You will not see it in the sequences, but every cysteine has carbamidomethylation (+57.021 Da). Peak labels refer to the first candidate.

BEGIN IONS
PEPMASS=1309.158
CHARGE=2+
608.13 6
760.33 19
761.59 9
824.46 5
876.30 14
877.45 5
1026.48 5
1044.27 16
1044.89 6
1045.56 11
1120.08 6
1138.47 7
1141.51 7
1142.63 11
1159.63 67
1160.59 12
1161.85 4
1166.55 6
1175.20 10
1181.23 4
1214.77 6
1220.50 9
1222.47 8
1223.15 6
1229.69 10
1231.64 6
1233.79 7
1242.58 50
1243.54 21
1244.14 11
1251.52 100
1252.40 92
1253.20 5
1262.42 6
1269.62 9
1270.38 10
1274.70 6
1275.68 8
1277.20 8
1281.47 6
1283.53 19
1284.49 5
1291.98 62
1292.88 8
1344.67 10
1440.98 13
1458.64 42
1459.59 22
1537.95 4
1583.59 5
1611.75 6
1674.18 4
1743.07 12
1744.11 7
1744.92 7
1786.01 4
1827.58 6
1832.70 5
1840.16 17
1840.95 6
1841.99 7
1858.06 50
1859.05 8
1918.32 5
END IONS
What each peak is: no assignments
Leading candidate: no reliable match
Precursor neutral mass: 2616.301 Da

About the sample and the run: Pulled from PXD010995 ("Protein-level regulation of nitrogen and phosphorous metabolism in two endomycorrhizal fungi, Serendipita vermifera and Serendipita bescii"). The biological source of the sample is Serendipita vermifera MAFF 305830. The peptides result from digestion with trypsin. Low-resolution MS/MS; allow 0.5 m/z on fragment masses.